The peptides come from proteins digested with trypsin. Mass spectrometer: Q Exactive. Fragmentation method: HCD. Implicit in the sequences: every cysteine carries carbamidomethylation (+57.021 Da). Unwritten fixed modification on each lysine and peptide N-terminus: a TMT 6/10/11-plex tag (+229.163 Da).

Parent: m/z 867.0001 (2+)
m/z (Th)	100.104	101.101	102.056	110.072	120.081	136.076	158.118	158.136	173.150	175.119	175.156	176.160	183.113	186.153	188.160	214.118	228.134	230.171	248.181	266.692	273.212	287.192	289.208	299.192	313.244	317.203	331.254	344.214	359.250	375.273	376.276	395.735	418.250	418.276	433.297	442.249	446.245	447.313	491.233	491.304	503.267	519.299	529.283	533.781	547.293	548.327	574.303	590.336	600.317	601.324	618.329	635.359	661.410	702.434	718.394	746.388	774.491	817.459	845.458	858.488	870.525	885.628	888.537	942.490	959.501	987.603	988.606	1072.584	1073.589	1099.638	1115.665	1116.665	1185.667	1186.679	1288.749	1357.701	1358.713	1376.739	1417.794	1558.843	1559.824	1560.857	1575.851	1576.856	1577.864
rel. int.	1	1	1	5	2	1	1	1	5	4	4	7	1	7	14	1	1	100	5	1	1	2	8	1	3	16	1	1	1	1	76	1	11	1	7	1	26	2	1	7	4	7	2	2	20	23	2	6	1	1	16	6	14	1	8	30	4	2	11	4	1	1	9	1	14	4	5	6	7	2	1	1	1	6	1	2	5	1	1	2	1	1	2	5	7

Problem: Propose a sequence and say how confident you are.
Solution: SETAQVNLLGDK, secure

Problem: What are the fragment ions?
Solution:
imm. E	102.056
VN internal	214.118
QV internal	228.134
cleaved tag	230.171
a1	289.208
b1	317.203
y1-NH3	359.250
y1	376.276
a2	418.250
b2	446.245
y2	491.304
a3	519.299
b3-H2O	529.283
b3	547.293
y3	548.327
a4	590.336
b4-H2O	600.317
b4	618.329
y4	661.410
a5	718.394
b5	746.388
y5	774.491
a6	817.459
b6	845.458
precursor-NH3++	858.488
y6-H2O	870.525
y6	888.537
b7	959.501
y7	987.603
y7 isotope	988.606
b8	1072.584
b8 isotope	1073.589
y8	1115.665
y8 isotope	1116.665
b9	1185.667

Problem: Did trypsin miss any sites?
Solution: Zero missed sites.

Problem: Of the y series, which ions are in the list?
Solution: y1, y2, y3, y4, y5, y6, y7 and y8.

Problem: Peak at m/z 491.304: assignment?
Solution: You are looking at y2 at m/z 491.304, which corresponds to the last 2 residues (DK), charge 1+.

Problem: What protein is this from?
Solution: Peptide-N(4)-(N-acetyl-beta-glucosaminyl)asparagine amidase (Ngly1, Q9JI78), residues 584 to 595.